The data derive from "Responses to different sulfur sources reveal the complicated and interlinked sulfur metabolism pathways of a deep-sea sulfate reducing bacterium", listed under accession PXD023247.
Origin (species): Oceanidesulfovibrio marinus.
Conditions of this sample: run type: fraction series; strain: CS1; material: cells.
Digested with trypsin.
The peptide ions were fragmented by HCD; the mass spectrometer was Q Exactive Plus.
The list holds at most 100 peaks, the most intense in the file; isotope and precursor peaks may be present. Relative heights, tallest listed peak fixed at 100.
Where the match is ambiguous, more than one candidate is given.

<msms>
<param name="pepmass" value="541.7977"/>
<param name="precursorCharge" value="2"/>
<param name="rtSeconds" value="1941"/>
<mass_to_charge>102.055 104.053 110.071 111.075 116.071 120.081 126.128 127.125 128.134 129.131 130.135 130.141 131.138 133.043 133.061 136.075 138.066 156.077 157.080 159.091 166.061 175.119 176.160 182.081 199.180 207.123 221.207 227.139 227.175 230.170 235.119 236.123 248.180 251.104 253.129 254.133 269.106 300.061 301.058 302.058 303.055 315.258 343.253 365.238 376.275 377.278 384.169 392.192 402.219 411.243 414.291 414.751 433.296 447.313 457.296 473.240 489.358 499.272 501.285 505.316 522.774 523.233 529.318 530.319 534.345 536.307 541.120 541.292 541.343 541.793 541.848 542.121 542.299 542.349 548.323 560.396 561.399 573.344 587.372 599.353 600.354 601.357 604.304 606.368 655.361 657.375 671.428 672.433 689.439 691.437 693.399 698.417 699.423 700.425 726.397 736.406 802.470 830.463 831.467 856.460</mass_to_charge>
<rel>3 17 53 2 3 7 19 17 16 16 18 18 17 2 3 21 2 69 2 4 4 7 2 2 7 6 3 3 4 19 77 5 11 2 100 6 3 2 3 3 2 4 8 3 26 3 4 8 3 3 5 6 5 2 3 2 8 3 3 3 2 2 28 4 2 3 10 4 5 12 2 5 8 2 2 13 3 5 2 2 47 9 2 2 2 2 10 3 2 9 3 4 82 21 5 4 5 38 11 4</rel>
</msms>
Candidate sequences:
  [+229.1629]-LADAVMPH	99%
Mods: a TMT 6/10/11-plex tag on the N-terminus | Explained intensity: 73% | Source protein: Lon protease (lon, A0ABX6NC79) | Order not shown by the fragments: none
What each peak is: 253.129 is y2, 699.423 is b5, 235.119 is y2-H2O, 156.077 is y1, 110.071 is imm H, 600.354 is b4, 830.463 is b6, 529.318 is b3, 700.425 is b5+i, 230.170 is whole tag, 126.128 is tag reporter, 130.135 is tag reporter, 130.141 is tag reporter, 104.053 is imm M, 131.138 is tag reporter, 127.125 is tag reporter, 128.134 is tag reporter, 129.131 is tag reporter, 541.793 is p^2, 831.467 is b6+i, 671.428 is a5, 601.357 is b4+i, 542.299 is p^2+i, 343.253 is b1, 254.133 is y2+i, 236.123 is y2-H2O+i, 802.470 is a6, 414.291 is b2, 530.319 is b3+i, 384.169 is y3, 315.258 is a1, 672.433 is a5+i, 138.066 is y1-H2O, 157.080 is y1+i, 111.075 is imm H+i